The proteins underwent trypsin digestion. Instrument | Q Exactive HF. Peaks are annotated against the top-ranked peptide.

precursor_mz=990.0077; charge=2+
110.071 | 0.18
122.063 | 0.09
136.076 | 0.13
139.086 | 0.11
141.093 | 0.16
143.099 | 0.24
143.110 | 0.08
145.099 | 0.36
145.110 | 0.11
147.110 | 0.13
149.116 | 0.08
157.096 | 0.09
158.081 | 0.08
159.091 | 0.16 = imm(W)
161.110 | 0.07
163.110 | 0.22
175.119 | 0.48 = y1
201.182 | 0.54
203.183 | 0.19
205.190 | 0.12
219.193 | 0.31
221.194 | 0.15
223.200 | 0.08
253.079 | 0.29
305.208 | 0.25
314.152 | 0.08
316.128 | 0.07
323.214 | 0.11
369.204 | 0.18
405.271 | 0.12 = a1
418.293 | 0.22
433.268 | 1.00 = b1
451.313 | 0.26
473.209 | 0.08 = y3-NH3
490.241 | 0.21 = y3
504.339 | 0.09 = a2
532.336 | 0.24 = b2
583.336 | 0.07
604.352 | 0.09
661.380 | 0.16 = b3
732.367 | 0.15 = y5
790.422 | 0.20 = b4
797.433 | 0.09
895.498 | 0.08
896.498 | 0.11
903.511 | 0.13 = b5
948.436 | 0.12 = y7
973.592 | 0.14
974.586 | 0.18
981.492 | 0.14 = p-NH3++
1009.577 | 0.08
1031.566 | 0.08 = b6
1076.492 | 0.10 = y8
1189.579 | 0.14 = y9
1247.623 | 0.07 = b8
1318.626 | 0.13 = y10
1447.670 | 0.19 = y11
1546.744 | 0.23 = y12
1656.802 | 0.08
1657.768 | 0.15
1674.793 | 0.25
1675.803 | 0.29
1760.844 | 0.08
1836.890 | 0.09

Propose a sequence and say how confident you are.
(itraq8)-QVEELQSELEWER [very strong, 99%]

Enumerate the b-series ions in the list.
b1, b2, b3, b4, b5, b6 and b8.